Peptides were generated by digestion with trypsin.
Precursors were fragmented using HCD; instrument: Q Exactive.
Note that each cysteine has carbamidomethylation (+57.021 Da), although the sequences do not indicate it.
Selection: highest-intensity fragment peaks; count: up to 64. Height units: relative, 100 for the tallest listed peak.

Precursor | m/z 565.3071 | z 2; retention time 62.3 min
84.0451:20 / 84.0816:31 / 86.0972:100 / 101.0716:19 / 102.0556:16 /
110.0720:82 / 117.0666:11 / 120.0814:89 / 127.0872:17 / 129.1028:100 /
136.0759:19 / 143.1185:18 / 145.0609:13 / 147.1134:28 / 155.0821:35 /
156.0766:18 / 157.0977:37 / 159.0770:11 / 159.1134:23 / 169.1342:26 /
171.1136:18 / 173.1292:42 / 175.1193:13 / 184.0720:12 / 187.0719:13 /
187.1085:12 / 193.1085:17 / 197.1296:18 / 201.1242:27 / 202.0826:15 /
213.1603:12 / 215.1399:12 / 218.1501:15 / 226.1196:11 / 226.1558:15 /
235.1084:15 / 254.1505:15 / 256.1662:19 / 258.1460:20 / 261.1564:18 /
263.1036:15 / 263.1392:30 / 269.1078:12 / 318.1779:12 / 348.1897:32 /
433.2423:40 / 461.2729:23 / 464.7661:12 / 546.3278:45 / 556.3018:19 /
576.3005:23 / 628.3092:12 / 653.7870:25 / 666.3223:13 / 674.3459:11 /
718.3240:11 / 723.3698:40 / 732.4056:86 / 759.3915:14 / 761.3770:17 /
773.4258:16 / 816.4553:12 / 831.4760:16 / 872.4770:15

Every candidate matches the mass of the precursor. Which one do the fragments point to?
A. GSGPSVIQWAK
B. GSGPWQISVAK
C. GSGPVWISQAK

The peptide is GSGPVWISQAK (C). Matching b and y ions: 6 for A, 6 for B and 9 for C.

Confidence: confident, 99%
Fragment ions: [(84.0451, "Q-NH3 immonium"), (84.0816, "K-NH3 immonium"), (86.0972, "L/I immonium"), (101.0716, "Q immonium"), (117.0666, "a2"), (129.1028, "y1-H2O"), (145.0609, "b2"), (147.1134, "y1"), (184.0720, "b3-H2O"), (201.1242, "y2-NH3"), (202.0826, "b3"), (218.1501, "y2"), (254.1505, "internal GPV"), (433.2423, "y4"), (464.7661, "y8^2"), (546.3278, "y5"), (556.3018, "parent-H2O^2"), (732.4056, "y6"), (831.4760, "y7")]